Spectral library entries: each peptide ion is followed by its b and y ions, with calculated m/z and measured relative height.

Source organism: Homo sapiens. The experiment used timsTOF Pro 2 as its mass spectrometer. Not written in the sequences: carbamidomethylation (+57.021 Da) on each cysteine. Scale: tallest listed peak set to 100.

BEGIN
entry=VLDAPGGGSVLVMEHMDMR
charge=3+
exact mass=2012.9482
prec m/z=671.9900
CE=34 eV
ProductMz | rel_int | assignment
----- | ----- | -----
328.187 | 56 | b3
552.227 | 30 | y4
581.264 | 52 | y9^2
754.373 | 100 | b9
808.373 | 47 | y15^2
818.328 | 40 | y6
843.892 | 44 | y16^2
901.405 | 29 | y17^2
949.369 | 35 | y7
1048.437 | 60 | y8
1161.521 | 40 | y9
1260.590 | 18 | y10
END

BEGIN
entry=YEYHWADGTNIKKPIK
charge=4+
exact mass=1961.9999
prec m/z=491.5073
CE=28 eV
ProductMz | rel_int | assignment
----- | ----- | -----
293.113 | 65 | b2
357.250 | 80 | y3
485.345 | 70 | y4
499.821 | 100 | y9^2
557.335 | 55 | y10^2
592.854 | 78 | y11^2
593.235 | 50 | b4
685.893 | 83 | y12^2
726.524 | 26 | y6
840.567 | 47 | y7
998.636 | 65 | y9
END

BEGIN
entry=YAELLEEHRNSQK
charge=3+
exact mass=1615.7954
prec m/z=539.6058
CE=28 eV
ProductMz | rel_int | assignment
----- | ----- | -----
364.150 | 20 | b3
449.728 | 43 | y7^2
477.234 | 24 | b4
514.249 | 51 | y8^2
570.791 | 23 | y9^2
571.285 | 31 | b9^2
627.333 | 61 | y10^2
628.307 | 24 | b10^2
632.347 | 26 | y5
671.823 | 32 | b11^2
691.855 | 97 | y11^2
719.361 | 26 | b6
727.373 | 100 | y12^2
769.406 | 33 | y6
848.404 | 23 | b7
898.449 | 22 | y7
1027.492 | 17 | y8
1140.576 | 9 | y9
1141.564 | 14 | b9
END

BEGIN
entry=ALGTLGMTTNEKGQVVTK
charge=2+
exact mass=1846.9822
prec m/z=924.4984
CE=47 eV
ProductMz | rel_int | assignment
----- | ----- | -----
248.160 | 47 | y2
343.198 | 66 | b4
347.229 | 75 | y3
446.297 | 55 | y4
456.282 | 14 | b5
574.356 | 39 | y5
631.377 | 41 | y6
644.344 | 100 | b7
745.391 | 81 | b8
960.482 | 34 | b10
1002.558 | 28 | y9
1089.525 | 32 | b11
1103.605 | 43 | y10
1204.653 | 46 | y11
1217.620 | 30 | b12
1335.694 | 17 | y12
1392.715 | 46 | y13
1402.699 | 34 | b14
1501.768 | 33 | b15
1505.799 | 59 | y14
END

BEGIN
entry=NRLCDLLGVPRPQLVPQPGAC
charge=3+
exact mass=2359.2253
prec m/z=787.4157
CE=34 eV
ProductMz | rel_int | assignment
----- | ----- | -----
404.160 | 100 | y4
629.271 | 42 | y6
659.293 | 47 | b5
728.340 | 71 | y7
866.488 | 44 | b15^2
979.044 | 39 | b17^2
1056.081 | 65 | b19^2
1091.599 | 68 | b20^2
1319.689 | 39 | y12
END

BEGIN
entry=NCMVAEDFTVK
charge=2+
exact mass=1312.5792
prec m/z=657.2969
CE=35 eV
ProductMz | rel_int | assignment
----- | ----- | -----
347.229 | 100 | y3
494.297 | 11 | y4
738.367 | 57 | y6
809.404 | 90 | y7
908.472 | 57 | y8
967.365 | 22 | b8
1039.513 | 57 | y9
1068.412 | 78 | b9
1167.481 | 32 | b10
END

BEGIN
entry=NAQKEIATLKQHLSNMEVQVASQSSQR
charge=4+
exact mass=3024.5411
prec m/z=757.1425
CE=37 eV
ProductMz | rel_int | assignment
----- | ----- | -----
390.210 | 56 | y3
477.242 | 50 | y4
605.300 | 50 | y5
675.328 | 53 | y12^2
684.367 | 65 | b6
692.332 | 78 | y6
755.405 | 70 | b7
763.369 | 100 | y7
862.438 | 89 | y8
904.478 | 74 | b16^2
968.999 | 50 | b17^2
990.496 | 44 | y9
1018.533 | 53 | b18^2
1082.563 | 81 | b19^2
1132.097 | 41 | b20^2
END

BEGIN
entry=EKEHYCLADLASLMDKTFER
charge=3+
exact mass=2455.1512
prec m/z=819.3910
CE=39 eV
ProductMz | rel_int | assignment
----- | ----- | -----
258.145 | 57 | b2
387.187 | 94 | b3
516.234 | 37 | b8^2
524.246 | 78 | b4
552.278 | 16 | y4
573.748 | 50 | b9^2
599.300 | 53 | y10^2
630.290 | 82 | b10^2
655.842 | 83 | y11^2
665.808 | 63 | b11^2
680.373 | 32 | y5
687.310 | 100 | b5
713.356 | 78 | y12^2
765.867 | 61 | b13^2
795.400 | 58 | y6
805.416 | 77 | y14^2
831.387 | 98 | b14^2
885.432 | 54 | y15^2
888.900 | 64 | b15^2
926.440 | 62 | y7
952.948 | 17 | b16^2
966.963 | 46 | y16^2
1031.462 | 8 | b8
1035.493 | 38 | y17^2
1039.524 | 47 | y8
1100.014 | 34 | y18^2
1126.556 | 43 | y9
1146.488 | 24 | b9
1197.593 | 32 | y10
1259.573 | 37 | b10
1417.642 | 18 | b12
END

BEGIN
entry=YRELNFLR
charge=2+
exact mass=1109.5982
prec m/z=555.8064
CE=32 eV
ProductMz | rel_int | assignment
----- | ----- | -----
549.314 | 100 | y4
562.298 | 54 | b4
662.398 | 58 | y5
676.341 | 69 | b5
791.441 | 78 | y6
823.410 | 55 | b6
END

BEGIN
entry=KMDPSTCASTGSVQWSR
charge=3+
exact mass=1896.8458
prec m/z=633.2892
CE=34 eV
ProductMz | rel_int | assignment
----- | ----- | -----
460.733 | 53 | y8^2
559.254 | 63 | b5
576.289 | 100 | y4
675.357 | 39 | y5
819.411 | 65 | y7
891.370 | 33 | b8
920.458 | 62 | y8
1007.490 | 51 | y9
END